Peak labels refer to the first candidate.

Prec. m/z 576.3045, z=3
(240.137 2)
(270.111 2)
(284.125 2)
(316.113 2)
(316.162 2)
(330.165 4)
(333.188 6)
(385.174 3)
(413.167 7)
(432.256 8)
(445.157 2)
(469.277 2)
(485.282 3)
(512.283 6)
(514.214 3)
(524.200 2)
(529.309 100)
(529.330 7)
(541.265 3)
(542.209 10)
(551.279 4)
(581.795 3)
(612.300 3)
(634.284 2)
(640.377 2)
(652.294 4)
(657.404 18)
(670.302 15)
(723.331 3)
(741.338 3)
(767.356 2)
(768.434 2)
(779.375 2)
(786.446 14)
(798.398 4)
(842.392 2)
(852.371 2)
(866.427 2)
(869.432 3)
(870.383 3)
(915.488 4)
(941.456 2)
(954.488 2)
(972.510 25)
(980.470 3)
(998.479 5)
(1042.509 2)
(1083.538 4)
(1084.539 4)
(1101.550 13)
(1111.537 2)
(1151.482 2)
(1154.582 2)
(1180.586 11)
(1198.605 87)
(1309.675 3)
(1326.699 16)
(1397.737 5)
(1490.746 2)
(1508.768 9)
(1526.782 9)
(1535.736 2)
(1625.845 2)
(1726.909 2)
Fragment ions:
333.188: y3
432.256: y4
657.404: y6
786.446: y7
915.488: y8
972.510: y9
1101.550: y10
551.279: y10(2+)
1326.699: y12
1397.737: y13
1526.782: y14
1625.845: y15
330.165: b3
941.456: b9
316.162: y3-17
512.283: y5-17
640.377: y6-17
768.434: y7-18
1083.538: y10-18
1309.675: y12-17
1508.768: y14-18
1180.586: b11-18
284.125: internal-PEG
316.113: internal-EGE
413.167: internal-PEGE
445.157: internal-EGEE
542.209: internal-PEGEE
670.302: internal-PEGEEK
1084.539: y10-18 isotope
Top hit: TVEAKPEGEEKPVTGR
Confidence: very strong
PTMs: none | Precursor mass error: +1.1 ppm | Matched intensity: 43% | Residues the ladder does not order: K5-P6, K11-P12, T14-R16

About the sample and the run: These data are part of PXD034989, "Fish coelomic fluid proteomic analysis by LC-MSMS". Protein digestion was performed with trypsin. Instrument | timsTOF Pro.